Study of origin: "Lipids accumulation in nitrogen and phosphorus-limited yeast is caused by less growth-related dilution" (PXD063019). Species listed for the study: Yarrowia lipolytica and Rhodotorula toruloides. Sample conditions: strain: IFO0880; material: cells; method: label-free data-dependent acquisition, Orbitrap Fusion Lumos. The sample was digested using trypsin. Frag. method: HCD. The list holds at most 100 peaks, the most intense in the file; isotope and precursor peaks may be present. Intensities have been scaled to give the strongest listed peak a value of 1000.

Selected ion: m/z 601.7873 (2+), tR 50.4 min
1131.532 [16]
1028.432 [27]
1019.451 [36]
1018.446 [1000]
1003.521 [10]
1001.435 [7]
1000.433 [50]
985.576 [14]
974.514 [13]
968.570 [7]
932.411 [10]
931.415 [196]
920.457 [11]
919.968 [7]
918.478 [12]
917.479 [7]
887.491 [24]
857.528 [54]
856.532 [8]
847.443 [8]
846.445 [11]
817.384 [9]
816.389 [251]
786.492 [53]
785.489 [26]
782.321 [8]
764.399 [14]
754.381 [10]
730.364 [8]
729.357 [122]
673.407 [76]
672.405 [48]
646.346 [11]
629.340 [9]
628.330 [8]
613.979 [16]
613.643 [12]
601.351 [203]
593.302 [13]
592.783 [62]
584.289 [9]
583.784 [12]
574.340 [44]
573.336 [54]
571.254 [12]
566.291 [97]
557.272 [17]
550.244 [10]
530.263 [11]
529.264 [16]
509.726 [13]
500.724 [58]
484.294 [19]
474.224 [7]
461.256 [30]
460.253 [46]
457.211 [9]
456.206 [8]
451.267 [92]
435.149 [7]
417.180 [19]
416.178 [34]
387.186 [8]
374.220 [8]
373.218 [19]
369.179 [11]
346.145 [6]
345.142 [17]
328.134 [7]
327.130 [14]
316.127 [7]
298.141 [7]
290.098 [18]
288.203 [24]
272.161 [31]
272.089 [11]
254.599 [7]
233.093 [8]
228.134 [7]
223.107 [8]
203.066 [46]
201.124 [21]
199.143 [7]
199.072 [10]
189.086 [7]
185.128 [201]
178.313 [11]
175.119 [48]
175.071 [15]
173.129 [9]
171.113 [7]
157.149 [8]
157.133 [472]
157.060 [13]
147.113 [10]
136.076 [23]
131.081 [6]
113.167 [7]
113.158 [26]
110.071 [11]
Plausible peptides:
1. ALSDSYDYLR (prob. 0.99)
Mods: none; Formula: C53H79N13O19; Monoisotopic mass: 1201.5615 Da; Mass error: -1.2 ppm; Intensity explained: 70%; Cleavages seen: 9 of 9; Measured neutral mass: 1201.560 Da
Interpreted peaks:
ion	m/z
Imm-Y	136.076
a2	157.133
int LS-CO	173.129
int SD-CO	175.071
y1	175.119
b2	185.128
int LS	201.124
int SD	203.066
int SDS-H2O	272.089
b3	272.161
y2	288.203
int SDS	290.098
b4-H2O	369.179
b4	387.186
y3	451.267
b5-H2O	456.206
y7-H2O 2+	457.211
b5	474.224
y8-H2O 2+	500.724
y8 2+	509.726
y4	566.291
precursor-H2O 2+	592.783
y5	729.357
y5 iso1	730.364
y6	816.389
y7	931.415
y7 iso1	932.411
y8-H2O	1000.433
y8-H2O iso1	1001.435
y8	1018.446
y8 iso1	1019.451
y9	1131.532